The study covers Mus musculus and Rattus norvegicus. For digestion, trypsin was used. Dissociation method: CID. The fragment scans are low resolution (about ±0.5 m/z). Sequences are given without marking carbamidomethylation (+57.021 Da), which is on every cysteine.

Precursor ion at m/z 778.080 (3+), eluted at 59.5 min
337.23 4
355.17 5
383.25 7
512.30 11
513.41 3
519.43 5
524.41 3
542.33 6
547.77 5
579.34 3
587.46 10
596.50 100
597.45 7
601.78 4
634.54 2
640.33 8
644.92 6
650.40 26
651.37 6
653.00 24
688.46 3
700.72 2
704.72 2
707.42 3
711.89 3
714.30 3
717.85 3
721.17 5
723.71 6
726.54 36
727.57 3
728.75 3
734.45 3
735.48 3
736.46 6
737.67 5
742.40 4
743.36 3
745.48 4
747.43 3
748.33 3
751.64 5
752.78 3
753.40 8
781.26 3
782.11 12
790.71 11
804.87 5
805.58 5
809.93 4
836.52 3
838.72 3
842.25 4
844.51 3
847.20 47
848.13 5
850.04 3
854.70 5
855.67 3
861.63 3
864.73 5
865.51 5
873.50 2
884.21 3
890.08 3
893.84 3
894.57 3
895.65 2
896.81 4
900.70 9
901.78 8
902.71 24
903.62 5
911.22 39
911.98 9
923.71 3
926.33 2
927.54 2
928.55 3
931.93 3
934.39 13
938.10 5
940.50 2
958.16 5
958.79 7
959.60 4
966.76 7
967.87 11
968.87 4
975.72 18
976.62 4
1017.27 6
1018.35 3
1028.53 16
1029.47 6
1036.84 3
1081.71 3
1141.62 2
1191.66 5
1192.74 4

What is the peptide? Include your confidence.
[Gln->pyro-Glu]-QGTLEQLQFIPGHHLPQHLR
Est. probability: 99%
Close rivals: none found

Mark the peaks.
{"b4": 383.25, "b5": 512.30, "b5 iso1": 513.41, "y10 2+": 596.50, "b6": 640.33, "y5": 650.40, "y5 iso1": 651.37, "y11 2+": 653.00, "y12 2+": 726.54, "b7": 753.40, "y13-NH3 2+": 782.11, "y13 2+": 790.71, "y14 2+": 847.20, "y7": 900.70, "y15-NH3 2+": 902.71, "y15 2+": 911.22, "y16 2+": 975.72, "b9": 1028.53, "b9 iso1": 1029.47, "b10": 1141.62, "y10": 1191.66, "y10 iso1": 1192.74}

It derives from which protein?
Protein shisa-7 (Shisa7, Q8C3Q5, Mus musculus), residues 530 to 549; number of other genes with the same peptide: 1.

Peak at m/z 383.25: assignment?
At m/z 383.25 the ion is b4, which denotes the first 4 residues (QGTL), charge 1+.

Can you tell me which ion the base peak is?
At m/z 596.50 the ion is y10 2+, which denotes the last 10 residues (PGHHLPQHLR), charge 2+.

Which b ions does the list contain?
b4, b5, b6, b7, b9 and b10.